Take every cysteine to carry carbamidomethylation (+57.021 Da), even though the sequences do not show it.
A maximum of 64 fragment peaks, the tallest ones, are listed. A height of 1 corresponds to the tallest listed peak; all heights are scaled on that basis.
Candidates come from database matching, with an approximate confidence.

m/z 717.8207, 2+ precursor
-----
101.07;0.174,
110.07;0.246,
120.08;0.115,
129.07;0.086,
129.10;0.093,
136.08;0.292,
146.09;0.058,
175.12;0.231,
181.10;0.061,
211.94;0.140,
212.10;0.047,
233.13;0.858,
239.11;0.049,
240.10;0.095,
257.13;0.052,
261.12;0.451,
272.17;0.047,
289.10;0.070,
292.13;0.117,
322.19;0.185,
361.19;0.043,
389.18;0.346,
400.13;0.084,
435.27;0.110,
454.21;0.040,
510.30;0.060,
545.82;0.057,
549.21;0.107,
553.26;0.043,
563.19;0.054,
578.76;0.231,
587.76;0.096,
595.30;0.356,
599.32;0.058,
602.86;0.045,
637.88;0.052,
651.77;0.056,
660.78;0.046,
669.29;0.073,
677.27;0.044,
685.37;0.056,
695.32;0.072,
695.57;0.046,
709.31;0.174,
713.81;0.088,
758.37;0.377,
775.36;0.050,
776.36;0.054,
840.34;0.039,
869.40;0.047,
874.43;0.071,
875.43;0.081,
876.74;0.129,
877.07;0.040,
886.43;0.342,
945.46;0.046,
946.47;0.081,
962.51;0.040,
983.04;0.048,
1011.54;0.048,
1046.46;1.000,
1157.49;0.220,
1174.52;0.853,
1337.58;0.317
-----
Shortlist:
1. PYQCQYCIFR 99%
Elemental formula: C64H91N17O17S2; Monoisotopic mass: 1433.6220 Da; Precursor error: +3.4 ppm; Share of listed intensity explained: 72%; Source protein: Zinc finger protein 711 (ZNF711, Q9Y462); Location: 532-541; Species: Homo sapiens; Measured neutral mass: 1433.627 Da; Order taken from the database: none
Peak annotations: {"Imm-Q": 101.07, "Imm-F": 120.08, "Imm-Y": 136.08, "y1": 175.12, "a2": 233.13, "b2": 261.12, "int(QC)": 289.10, "int(YQ)": 292.13, "y2": 322.19, "a3": 361.19, "b3": 389.18, "y3": 435.27, "b4": 549.21, "y8++": 587.76, "y4": 595.30, "y9-NH3++": 660.78, "y9++": 669.29, "b5": 677.27, "parent-NH3++": 709.31, "y5": 758.37, "b6": 840.34, "y6-NH3": 869.40, "y6": 886.43, "y7": 1046.46, "y8-NH3": 1157.49, "y8": 1174.52, "y9": 1337.58}

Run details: Source organism: Homo sapiens. Conditions of this sample: strain: U2OS; material: cells; method: Q Exactive HF; fraction: F5. Digestion was done with trypsin. Ions fragmented via HCD.